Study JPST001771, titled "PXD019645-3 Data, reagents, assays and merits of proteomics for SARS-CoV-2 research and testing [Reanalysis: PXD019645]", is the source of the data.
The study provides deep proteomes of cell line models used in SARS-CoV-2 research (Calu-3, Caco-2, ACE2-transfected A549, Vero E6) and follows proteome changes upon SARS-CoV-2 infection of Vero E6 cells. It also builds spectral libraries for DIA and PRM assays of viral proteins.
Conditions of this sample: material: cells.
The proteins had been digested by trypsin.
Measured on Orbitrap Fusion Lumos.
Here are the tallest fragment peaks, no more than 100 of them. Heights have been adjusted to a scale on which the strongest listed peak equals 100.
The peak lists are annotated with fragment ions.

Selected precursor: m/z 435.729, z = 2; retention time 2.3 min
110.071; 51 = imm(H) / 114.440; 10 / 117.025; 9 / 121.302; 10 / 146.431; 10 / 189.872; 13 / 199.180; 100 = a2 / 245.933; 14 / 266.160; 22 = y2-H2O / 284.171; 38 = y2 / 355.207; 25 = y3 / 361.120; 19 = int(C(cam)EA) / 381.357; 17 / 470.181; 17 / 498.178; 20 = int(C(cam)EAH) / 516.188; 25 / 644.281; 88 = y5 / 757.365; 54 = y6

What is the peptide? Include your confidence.
- IIC(cam)EAHK (strong)

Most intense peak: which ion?
At m/z 199.180: a2, corresponding to the first 2 residues (II), charge 1+, minus CO.

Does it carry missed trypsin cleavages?
None were missed.